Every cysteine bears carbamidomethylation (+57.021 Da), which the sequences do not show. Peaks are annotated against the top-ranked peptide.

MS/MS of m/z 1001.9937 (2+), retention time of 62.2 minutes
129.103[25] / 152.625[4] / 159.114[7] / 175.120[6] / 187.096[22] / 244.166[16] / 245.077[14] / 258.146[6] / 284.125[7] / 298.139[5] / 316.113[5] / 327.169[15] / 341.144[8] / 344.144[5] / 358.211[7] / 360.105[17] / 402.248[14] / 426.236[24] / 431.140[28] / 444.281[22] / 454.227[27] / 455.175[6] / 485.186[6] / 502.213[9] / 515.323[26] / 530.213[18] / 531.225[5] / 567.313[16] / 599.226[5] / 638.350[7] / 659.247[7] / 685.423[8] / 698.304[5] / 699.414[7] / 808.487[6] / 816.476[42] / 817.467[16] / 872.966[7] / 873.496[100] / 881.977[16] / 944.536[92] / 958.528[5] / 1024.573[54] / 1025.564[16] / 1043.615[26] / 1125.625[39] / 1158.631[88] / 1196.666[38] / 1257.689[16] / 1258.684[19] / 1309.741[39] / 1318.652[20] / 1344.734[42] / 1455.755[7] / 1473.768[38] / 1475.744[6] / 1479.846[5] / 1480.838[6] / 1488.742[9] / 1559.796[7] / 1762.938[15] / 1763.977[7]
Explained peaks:
y8 873.496
y9 944.536
y11 1158.631
y13 1344.734
y7 816.476
y14 1473.768
b4 431.140
y4 515.323
y10 1043.615
y12 isotope 1258.684
b5 530.213
int DED 360.105
y12 1257.689
y3 402.248
int DE 245.077
a5 502.213
b6 659.247
y14-H2O 1455.755
y1 175.120
b3 316.113
int EDV 344.144
Candidate peptides: {"ADEDVESVDVAGPGFINLR": "99%"}
Modifications: none
Calculated monoisotopic mass: 2001.9643 Da
Mass error: +4.2 ppm
Explained intensity: 52%
From protein: Arginine--tRNA ligase (argS, Q57DN0)
Residues: 75-93
Neutral mass: 2001.973 Da
Another precursor seems to contribute: LKPDAGILATPIDIVENPK (2+, m/z 1002.58): y2 244.166, y3 358.211, y9 1024.573, y10 1125.625, y12 1309.741, y14 1479.846

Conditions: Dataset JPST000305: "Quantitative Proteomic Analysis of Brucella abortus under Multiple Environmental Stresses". Species: Brucella abortus. Experimental condition: strain: 104-M; material: cells. Protein cleavage by trypsin. The instrument was Q Exactive.